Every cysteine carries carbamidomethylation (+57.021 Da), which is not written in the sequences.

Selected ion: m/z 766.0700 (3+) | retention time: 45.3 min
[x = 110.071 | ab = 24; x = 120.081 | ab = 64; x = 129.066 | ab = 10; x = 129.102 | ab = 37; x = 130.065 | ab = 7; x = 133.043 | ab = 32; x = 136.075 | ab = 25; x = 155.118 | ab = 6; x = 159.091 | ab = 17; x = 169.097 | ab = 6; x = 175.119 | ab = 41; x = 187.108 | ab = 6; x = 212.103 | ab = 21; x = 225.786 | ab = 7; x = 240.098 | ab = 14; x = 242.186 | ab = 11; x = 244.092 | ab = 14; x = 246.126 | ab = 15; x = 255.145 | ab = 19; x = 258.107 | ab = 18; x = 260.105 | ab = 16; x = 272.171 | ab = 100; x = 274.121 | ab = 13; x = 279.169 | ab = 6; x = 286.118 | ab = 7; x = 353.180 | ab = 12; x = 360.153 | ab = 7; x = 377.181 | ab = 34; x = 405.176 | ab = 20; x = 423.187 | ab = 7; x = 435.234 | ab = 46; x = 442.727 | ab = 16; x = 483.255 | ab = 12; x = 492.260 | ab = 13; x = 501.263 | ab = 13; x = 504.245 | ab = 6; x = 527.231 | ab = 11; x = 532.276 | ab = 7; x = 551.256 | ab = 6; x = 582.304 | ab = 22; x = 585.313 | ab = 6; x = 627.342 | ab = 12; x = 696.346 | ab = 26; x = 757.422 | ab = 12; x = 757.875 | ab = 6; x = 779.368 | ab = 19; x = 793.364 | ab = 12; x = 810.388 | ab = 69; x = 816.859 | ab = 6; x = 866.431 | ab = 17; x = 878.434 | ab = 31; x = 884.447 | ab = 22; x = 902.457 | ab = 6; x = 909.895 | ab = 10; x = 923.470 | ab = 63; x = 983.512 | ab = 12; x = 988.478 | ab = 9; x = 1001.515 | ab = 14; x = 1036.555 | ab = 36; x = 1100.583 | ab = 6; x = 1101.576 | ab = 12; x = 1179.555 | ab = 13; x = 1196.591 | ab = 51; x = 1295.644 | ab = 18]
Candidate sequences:
1) EQLKSGTASVVCLLNNFYPR, probability 90%
PTMs: only the fixed ones; Chemical formula: C101H162N28O31S; Explained intensity: 68%; Backbone bonds with an ion: 12 of 19; Order not shown by the fragments: E1-Q2, L3-S9
Ions assigned:
| m/z | ion |
|---|---|
| 120.08 | imm. F |
| 133.04 | imm. C(cam) |
| 136.08 | imm. Y |
| 169.10 | SV-H2O internal |
| 175.12 | y1 |
| 187.11 | SV internal |
| 240.10 | b2-H2O |
| 242.19 | LK internal |
| 246.13 | CL-CO internal |
| 255.15 | y2-NH3 |
| 258.11 | b2 |
| 260.11 | VC internal |
| 272.17 | y2 |
| 274.12 | CL internal |
| 353.18 | b3-H2O |
| 435.23 | y3 |
| 442.73 | b9-H2O^2 |
| 492.26 | b10-H2O^2 |
| 501.26 | b10^2 |
| 582.30 | y4 |
| 696.35 | y5 |
| 793.36 | y6-NH3 |
| 810.39 | y6 |
| 884.45 | b9-H2O |
| 902.46 | b9 |
| 923.47 | y7 |
| 983.51 | b10-H2O |
| 1001.52 | b10 |
| 1036.56 | y8 |
| 1100.58 | b11 |
| 1179.56 | y9-NH3 |
| 1196.59 | y9 |
| 1295.64 | y10 |

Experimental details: Organism: Homo sapiens. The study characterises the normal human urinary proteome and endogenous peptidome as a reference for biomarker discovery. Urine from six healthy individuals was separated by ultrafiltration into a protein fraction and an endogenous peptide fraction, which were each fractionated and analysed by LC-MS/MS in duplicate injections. Sample details: material: urine; clinical group: healthy; extract: protein fraction (ultrafiltration retentate, digested); fraction: fraction 6; method: LC-MS/MS, Q Exactive. For these spectra the fragmentation method was HCD.